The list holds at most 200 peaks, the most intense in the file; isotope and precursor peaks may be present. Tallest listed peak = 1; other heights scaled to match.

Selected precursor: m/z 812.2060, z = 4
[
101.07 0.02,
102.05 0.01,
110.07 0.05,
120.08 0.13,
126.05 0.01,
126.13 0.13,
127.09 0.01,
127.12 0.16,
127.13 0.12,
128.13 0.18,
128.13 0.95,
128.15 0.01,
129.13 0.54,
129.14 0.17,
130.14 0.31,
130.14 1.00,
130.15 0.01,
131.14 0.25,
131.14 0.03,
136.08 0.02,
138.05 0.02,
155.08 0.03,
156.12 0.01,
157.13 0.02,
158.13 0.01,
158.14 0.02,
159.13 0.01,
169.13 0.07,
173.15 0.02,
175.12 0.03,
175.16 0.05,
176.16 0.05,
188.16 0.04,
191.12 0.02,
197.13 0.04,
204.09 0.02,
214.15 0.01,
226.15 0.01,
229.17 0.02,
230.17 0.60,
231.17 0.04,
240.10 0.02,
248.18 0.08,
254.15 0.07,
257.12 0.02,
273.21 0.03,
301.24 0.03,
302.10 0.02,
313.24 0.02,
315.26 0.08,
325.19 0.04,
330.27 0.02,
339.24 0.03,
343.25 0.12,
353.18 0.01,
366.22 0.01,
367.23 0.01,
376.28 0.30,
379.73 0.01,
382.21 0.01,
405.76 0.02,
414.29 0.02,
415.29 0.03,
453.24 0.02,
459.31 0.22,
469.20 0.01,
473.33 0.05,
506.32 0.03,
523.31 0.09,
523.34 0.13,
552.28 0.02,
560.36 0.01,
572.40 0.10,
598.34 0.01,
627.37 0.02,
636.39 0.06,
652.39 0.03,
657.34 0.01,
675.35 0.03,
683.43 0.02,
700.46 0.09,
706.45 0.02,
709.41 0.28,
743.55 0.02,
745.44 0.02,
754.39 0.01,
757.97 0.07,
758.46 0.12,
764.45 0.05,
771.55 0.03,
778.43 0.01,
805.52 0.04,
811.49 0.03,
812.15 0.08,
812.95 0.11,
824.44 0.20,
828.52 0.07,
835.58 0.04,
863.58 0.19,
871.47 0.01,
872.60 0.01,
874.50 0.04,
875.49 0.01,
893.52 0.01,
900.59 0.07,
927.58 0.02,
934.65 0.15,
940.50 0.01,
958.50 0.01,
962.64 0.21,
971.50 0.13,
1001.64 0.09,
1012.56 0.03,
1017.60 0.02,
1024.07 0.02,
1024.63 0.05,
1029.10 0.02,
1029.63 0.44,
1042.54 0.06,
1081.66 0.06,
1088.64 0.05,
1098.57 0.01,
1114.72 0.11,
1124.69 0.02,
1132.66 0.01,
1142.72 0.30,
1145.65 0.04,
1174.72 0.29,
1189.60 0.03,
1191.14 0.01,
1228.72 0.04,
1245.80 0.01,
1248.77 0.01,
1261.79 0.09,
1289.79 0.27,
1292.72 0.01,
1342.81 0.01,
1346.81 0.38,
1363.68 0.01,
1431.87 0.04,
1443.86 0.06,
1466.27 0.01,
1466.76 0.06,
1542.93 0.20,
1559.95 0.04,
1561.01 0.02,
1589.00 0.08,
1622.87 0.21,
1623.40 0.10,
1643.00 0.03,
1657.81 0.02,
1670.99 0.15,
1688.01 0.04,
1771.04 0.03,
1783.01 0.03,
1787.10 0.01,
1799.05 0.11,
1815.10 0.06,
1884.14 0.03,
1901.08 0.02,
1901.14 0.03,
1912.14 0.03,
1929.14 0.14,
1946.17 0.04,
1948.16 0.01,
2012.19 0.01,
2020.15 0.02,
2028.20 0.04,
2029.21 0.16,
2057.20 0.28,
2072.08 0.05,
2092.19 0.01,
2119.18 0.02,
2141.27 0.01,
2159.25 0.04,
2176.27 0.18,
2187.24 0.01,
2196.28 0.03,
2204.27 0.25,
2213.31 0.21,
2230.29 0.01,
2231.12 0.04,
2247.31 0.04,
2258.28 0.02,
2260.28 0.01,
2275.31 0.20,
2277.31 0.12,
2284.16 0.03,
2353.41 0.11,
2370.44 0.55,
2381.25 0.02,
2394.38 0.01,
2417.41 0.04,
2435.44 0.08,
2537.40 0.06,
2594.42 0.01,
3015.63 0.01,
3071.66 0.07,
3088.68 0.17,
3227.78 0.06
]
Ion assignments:
mz,ion
376.28,y1 +K(+229.16)
523.34,y2 +F
652.39,y3 +E
709.41,y4 +G
824.44,y5 +N(+0.98)
971.50,y6 +F
1042.54,y7 +A
1189.60,y8 +F
1657.81,y12
2072.08,y14 +GK(+229.16)
2284.16,y16 +PD
343.25,b1 +(+229.16)-L
506.32,b2 +Y
863.58,b3 +K(+229.16)
962.64,b4 +V
1174.72,b6 +PD
1589.00,b8 +GK(+229.16)
1815.10,b10 +PE
1929.14,b11 +N
2057.20,b12 +Q
1029.10,b12++
2204.27,b13 +F
2275.31,b14 +A
2537.40,b16 +FN(+0.98)
2594.42,b17 +G
2187.24,b13-NH3
2258.28,b14-NH3
315.26,a1
835.58,a3
934.65,a4
1561.01,a8
1787.10,a10
1901.14,a11
2029.21,a12
2176.27,a13
2247.31,a14
1623.40,prec++
302.10,int(N(+0.98)GE)
469.20,int(PENQ)
627.37,int(PDGK(+229.16))
101.07,Q immonium
102.05,E immonium
120.08,F immonium
136.08,Y immonium
230.17,cleaved tag
126.13,reporter ion
127.12,reporter ion
127.13,reporter ion
128.13,reporter ion
128.13,reporter ion
129.13,reporter ion
129.14,reporter ion
130.14,reporter ion
130.14,reporter ion
131.14,reporter ion
131.14,reporter ion
231.17,cleaved tag isotope
Best hit: (+229.16)-LYK(+229.16)VPDGK(+229.16)PENQFAFN(+0.98)GEFK(+229.16)
ID confidence: 99%
PTMs: a TMT 6/10/11-plex tag on the N-terminus, a TMT 6/10/11-plex tag on K3, a TMT 6/10/11-plex tag on K8, deamidation on N16 and a TMT 6/10/11-plex tag on K20 | Calculated monoisotopic mass: 3244.7944 Da | Error: +0.2 ppm | Explained intensity: 53% | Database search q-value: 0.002

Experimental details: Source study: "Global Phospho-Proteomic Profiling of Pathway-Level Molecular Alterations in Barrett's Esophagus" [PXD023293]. The sample comes from Homo sapiens. Enzyme used for proteolysis: trypsin. Acquired on Q Exactive HF-X. Fragments with a clear isotope pattern were recalculated as singly charged ions.